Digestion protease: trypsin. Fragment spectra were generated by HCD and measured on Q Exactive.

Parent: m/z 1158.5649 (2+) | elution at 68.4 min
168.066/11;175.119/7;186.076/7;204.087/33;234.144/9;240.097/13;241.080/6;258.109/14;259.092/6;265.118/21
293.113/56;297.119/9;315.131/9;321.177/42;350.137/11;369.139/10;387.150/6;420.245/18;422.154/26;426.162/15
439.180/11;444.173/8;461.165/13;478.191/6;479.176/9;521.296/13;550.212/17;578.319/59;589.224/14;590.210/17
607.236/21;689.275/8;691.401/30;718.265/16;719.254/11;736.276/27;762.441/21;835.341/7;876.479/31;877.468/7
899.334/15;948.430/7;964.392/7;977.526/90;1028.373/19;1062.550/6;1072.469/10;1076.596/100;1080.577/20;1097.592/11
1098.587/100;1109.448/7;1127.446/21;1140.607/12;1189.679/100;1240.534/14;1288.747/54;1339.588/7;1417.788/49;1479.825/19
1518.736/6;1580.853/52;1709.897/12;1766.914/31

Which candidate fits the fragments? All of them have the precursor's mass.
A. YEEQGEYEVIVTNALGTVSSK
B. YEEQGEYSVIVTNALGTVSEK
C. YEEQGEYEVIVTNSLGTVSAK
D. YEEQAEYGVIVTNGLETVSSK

Option A, YEEQGEYEVIVTNALGTVSSK. Tally of matched b and y ions: 25 for A, 10 for B, 20 for C and 8 for D.

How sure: 99%
Marked peaks:
m/z 1189.679: y_12+
m/z 1076.596: y_11+
m/z 977.526: y_10+
m/z 578.319: y_6+
m/z 293.113: b_2+
m/z 1288.747: y_13+
m/z 1580.853: y_15+
m/z 1417.788: y_14+
m/z 321.177: y_3+
m/z 876.479: y_9+
m/z 1766.914: y_17+
m/z 691.401: y_7+
m/z 736.276: b_6+
m/z 422.154: b_3+
m/z 607.236: b_5+
m/z 265.118: a_2+
m/z 762.441: y_8+
m/z 1127.446: b_9+
m/z 1028.373: b_8+
m/z 420.245: y_4+
m/z 550.212: b_4+
m/z 590.210: b_5-NH3+
m/z 718.265: b_6-H2O+
m/z 899.334: b_7+
m/z 1240.534: b_10+
m/z 258.109: int EQ
m/z 589.224: b_5-H2O+
m/z 240.097: int EQ-H2O
m/z 521.296: y_5+
m/z 1709.897: y_16+
m/z 719.254: b_6-NH3+
m/z 350.137: int GEY
m/z 369.139: int EEQ-H2O
m/z 479.176: int GEYE
m/z 297.119: int EQG-H2O
m/z 315.131: int EQG
m/z 234.144: y_2+
m/z 444.173: int EEQG
m/z 1109.448: b_9-H2O+
m/z 478.191: int QGEY
m/z 259.092: int EE
m/z 387.150: int EEQ
m/z 241.080: int EE-H2O